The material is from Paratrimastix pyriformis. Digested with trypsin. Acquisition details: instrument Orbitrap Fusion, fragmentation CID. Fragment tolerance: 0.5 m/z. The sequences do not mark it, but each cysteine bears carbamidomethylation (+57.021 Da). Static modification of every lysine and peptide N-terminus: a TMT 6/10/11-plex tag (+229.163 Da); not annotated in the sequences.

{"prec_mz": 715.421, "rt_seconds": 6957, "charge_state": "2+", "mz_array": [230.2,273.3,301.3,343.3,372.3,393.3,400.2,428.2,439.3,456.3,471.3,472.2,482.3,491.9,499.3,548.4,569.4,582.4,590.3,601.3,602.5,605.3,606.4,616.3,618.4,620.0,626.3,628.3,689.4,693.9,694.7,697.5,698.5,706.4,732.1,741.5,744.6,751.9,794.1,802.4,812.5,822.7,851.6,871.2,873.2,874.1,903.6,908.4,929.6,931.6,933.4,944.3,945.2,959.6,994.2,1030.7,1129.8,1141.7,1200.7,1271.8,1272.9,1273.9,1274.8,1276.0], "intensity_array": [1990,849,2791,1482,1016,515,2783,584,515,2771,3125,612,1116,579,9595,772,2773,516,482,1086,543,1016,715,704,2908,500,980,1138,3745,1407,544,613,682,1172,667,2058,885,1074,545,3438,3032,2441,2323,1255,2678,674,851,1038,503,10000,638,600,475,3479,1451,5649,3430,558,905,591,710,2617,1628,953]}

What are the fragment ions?
499.3: y5, 628.3: y6 +E, 741.5: y7 +L, 812.5: y8 +A, 959.6: y9 +F, 1030.7: y10 +A, 1129.8: y11 +V, 301.3: b1 +A, 400.2: b2 +V, 471.3: b3 +A, 618.4: b4 +F, 689.4: b5 +A, 802.4: b6 +L, 931.6: b7 +E, 1141.7: b9 +PI, 482.3: y5-NH3, 273.3: a1, 372.3: a2, 590.3: a4, 903.6: a7, 706.4: precursor-H2O++, 472.2: b3 isotope

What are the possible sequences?
AVAFALEPIGGR
Probability: 99%

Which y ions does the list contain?
y5, y6, y7, y8, y9, y10 and y11.

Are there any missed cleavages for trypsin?
No site was missed.

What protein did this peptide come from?
R3H domain protein (PAPYR_5680, A0ABQ8UMC2), residues 259 to 270.

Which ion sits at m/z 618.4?
m/z 618.4, ion b4, the first 4 residues (AVAF), charge 1+.